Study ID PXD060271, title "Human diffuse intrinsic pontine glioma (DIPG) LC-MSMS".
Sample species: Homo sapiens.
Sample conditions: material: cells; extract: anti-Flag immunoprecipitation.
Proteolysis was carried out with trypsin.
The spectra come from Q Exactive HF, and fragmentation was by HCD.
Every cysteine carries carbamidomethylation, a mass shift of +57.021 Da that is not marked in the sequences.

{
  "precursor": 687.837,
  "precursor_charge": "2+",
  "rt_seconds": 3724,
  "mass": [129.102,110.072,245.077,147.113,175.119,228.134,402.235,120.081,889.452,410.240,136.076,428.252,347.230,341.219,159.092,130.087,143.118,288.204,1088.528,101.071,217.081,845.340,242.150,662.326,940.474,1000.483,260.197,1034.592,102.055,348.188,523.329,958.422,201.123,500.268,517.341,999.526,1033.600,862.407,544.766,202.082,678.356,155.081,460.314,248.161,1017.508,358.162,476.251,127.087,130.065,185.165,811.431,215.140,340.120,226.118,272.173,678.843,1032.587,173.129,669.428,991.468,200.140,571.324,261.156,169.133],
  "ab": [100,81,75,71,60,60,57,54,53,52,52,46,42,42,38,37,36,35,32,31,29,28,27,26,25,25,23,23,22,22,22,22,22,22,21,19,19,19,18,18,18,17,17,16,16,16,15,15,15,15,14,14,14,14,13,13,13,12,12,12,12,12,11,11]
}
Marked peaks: y1 +K 147.11 | y2 +N 261.16 | y3 +S 348.19 | y4 +Q 476.25 | y5 +W 662.33 | y8 +GGI 889.45 | y9 +Q 1017.51 | b2 +DE 245.08 | b3 +I 358.16 | y1-H2O 129.10 | y1-NH3 130.09 | y9-NH3 1000.48 | a2 217.08 | internal GGI 228.13 | Imm-Q 101.07 | Imm-E 102.06 | Imm-W 159.09
Rank 1: DEIQGGIWQSNK
Match confidence: 0.99
Chemical formula: C59H91N17O21
Calculated monoisotopic mass: 1373.6575 Da
Intensity explained: 35%
Bond coverage: 8 of 11
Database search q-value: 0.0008
Species: Homo sapiens
Observed mass: 1373.659 Da
Residues whose order the peaks leave open: D1-E2, G5-I7